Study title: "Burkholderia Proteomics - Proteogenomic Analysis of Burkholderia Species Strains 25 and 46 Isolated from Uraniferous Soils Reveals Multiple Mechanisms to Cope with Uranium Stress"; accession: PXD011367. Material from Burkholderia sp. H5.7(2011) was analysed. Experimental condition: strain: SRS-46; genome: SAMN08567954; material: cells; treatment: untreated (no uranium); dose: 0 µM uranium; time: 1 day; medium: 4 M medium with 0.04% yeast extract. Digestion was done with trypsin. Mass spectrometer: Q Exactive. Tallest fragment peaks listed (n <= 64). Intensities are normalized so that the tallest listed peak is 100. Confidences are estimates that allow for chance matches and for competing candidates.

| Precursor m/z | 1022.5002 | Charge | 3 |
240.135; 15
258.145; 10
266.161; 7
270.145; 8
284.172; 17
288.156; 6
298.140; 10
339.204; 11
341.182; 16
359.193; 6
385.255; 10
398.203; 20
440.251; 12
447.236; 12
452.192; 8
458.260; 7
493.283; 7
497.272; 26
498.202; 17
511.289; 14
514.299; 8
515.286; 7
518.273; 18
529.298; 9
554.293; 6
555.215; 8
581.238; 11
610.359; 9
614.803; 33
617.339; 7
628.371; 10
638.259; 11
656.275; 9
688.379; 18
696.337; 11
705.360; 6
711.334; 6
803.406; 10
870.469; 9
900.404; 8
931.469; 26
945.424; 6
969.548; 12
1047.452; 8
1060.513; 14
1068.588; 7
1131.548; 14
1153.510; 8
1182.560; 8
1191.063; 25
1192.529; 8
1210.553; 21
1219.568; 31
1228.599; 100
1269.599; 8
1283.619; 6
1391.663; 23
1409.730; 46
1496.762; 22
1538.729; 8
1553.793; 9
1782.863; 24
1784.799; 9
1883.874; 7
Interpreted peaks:
284.172  y2+
447.236  y3+
518.273  y4+
617.339  y5+
688.379  y6+
803.406  y7+
931.469  y9+
1060.513  y10+
1131.548  y11+
1228.599  y12+
614.803  y12++
1391.663  y13+
696.337  y13++
1538.729  y14+
1782.863  y16+
1883.874  y17+
1191.063  y22++
1219.568  y23++
258.145  b3+
458.260  b5+
529.298  b6+
628.371  b7+
1283.619  b14+
266.161  y2-H2O+
1210.553  y23-H2O++
240.135  b3-H2O+
339.204  b4-H2O+
440.251  b5-H2O+
511.289  b6-H2O+
610.359  b7-H2O+
270.145  internal SVT-H2O
288.156  internal SVT
298.140  internal PAE
359.193  internal SVTA
498.202  internal PGPMD
Call: GISVTAVGPGPMDTPFFYPAEGADAVAYHK
Assignment confidence: 0.99
Modified residues: none
Chemical formula: C141H205N33O42S
Explained intensity: 64%
Bond coverage: 19 of 29
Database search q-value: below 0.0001
Precursor neutral mass: 3064.479 Da